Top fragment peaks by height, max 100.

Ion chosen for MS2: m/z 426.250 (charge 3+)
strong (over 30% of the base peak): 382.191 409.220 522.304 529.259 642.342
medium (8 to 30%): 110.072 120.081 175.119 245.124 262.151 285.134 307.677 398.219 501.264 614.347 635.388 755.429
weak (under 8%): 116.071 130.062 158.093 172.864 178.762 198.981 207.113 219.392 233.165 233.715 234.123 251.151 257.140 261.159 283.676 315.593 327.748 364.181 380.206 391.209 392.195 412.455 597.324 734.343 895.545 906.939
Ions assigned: 175.119 (y1), 262.151 (y2), 409.220 (y3), 522.304 (y4), 635.388 (y5), 895.545 (y7), 382.191 (b3), 529.259 (b4), 642.342 (b5), 755.429 (b6), 158.093 (y1-NH3), 245.124 (y2-NH3), 391.209 (y3-H2O), 392.195 (y3-NH3), 364.181 (b3-H2O), 501.264 (a4), 614.347 (a5), 233.165 (FI-CO internal), 251.151 (IH internal), 257.140 (HF-CO internal), 261.159 (FI internal), 285.134 (HF internal), 398.219 (IHF internal), 110.072 (imm. H), 120.081 (imm. F)
Candidate: MIHFILLFSR
Conf.: 90%
Mods: none; Calculated mass: 1275.7162 Da; Explained intensity: 89%; Source protein: AP-1 complex subunit sigma-3 (AP1S3, Q96PC3); Residues: 1-10; Observed mass: 1275.728 Da

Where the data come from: Sample species: Homo sapiens. Protein cleavage by trypsin. Ion dissociation was performed by HCD.